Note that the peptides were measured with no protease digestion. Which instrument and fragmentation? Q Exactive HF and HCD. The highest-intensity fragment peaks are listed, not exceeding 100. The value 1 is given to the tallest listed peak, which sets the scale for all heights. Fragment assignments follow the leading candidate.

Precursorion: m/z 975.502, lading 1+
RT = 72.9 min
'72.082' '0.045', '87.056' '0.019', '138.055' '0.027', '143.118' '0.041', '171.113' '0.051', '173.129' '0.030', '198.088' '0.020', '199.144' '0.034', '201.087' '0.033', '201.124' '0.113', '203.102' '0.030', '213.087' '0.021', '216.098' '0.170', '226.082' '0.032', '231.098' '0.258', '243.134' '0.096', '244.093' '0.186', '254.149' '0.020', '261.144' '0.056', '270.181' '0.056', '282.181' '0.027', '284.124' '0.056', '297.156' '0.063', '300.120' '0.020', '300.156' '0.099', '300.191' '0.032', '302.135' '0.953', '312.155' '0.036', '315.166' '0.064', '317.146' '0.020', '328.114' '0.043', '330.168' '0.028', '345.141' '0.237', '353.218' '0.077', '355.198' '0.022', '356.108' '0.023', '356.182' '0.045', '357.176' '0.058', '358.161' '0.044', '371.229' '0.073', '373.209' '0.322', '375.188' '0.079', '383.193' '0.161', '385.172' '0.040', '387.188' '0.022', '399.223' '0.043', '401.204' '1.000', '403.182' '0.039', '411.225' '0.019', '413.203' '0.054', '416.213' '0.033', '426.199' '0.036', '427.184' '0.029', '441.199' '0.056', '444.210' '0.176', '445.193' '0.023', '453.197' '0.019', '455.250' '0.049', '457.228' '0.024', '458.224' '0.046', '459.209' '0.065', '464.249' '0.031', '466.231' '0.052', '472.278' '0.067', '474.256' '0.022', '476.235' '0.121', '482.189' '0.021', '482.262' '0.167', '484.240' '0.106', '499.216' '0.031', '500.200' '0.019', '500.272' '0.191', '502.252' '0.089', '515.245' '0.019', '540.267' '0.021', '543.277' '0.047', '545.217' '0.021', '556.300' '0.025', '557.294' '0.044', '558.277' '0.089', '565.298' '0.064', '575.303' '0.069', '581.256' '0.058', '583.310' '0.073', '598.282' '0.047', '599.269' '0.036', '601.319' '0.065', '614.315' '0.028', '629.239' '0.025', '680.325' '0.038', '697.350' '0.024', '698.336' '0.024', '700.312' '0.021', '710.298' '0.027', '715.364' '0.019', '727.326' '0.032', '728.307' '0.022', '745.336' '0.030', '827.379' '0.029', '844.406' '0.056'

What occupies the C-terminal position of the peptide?
Leucine or isoleucine, symbol L/I.

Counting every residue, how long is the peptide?
The peptide is 9 residues long.

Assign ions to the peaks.
261.144 (y2), 375.188 (y3), 476.235 (y4), 575.303 (y5), 231.098 (b2), 302.135 (b3), 401.204 (b4), 500.272 (b5), 601.319 (b6), 715.364 (b7), 844.406 (b8), 243.134 (y2-H2O), 357.176 (y3-H2O), 458.224 (y4-H2O), 459.209 (y4-NH3), 557.294 (y5-H2O), 558.277 (y5-NH3), 383.193 (b4-H2O), 482.262 (b5-H2O), 583.310 (b6-H2O), 697.350 (b7-H2O), 698.336 (b7-NH3), 827.379 (b8-NH3), 203.102 (a2), 373.209 (a4), 472.278 (a5), 143.118 (int AV-CO), 171.113 (int AV), 173.129 (int VT-CO), 198.088 (int TN-H2O), 199.144 (int VV), 201.087 (int EA), 201.124 (int VT), 216.098 (int TN), 226.082 (int NE-H2O), 244.093 (int NE), 270.181 (int AVV), 282.181 (int VVT-H2O), 297.156 (int VTN-H2O), 300.156 (int EAV), 300.191 (int VVT), 315.166 (int VTN), 345.141 (int TNE), 371.229 (int AVVT), 399.223 (int EAVV), 444.210 (int VTNE), 72.082 (imm. V), 87.056 (imm. N)

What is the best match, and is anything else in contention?
TEAVVTNEL
Confidence in the match: 99%

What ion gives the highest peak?
The ion b4 accounts for m/z 401.204: the first 4 residues (TEAV), charge 1+.